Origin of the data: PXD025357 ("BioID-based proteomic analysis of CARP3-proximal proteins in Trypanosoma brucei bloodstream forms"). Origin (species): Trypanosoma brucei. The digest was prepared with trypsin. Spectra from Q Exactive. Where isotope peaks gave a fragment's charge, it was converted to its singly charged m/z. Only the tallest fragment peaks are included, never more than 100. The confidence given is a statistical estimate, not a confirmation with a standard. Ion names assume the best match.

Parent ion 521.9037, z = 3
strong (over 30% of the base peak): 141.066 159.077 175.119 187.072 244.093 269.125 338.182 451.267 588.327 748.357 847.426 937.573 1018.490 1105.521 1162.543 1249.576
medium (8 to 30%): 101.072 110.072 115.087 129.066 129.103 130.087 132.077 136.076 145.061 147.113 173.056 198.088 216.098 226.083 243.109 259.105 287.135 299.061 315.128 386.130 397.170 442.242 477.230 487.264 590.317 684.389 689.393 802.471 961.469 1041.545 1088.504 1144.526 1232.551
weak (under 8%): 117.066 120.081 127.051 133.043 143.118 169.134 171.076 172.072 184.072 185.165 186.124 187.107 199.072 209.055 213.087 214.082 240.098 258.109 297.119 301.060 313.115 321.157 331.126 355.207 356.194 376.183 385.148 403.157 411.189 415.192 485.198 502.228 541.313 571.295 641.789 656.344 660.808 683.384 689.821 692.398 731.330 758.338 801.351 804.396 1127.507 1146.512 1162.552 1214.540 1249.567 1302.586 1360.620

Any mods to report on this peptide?
Yes, namely carbamidomethylation on C11.

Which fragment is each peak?
175.119 y1+ +R
338.182 y2+ +Y
451.267 y3+ +L
588.327 y4+ +H
748.357 y5+ +C(cam)
847.426 y6+ +V
961.469 y7+ +N
1018.490 y8+ +G
1105.521 y9+ +S
1162.543 y10+ +G
1249.576 y11+ +S
660.808 y12++ +A
187.072 b2+ +AD
244.093 b3+ +G
315.128 b4+ +A
321.157 y2-NH3+
571.295 y4-NH3+
731.330 y5-NH3+
1088.504 y9-NH3+
1144.526 y10-H2O+
1232.551 y11-NH3+
1360.620 y13-NH3+
226.083 b3-H2O+
297.119 b4-H2O+
159.077 a2+
216.098 a3+
287.135 a4+
101.072 int GA-CO
117.066 int SG-CO
127.051 int SG-H2O
129.066 int GA
145.061 int SG
172.072 int GN
173.056 int DG
259.105 int SGN
331.126 int DGAS
110.072 Imm-H
133.043 Imm-C(cam)
136.076 Imm-Y

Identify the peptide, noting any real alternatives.
ADGASGSGNVC(cam)HLYR 0.99

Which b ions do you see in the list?
b2, b3 and b4.

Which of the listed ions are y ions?
y1, y2, y3, y4, y5, y6, y7, y8, y9, y10, y11 and y12.

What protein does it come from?
Flagellar attachment zone protein 1 conserved domain-containing protein (1F7.250, Q586D0), residues 2683 to 2697.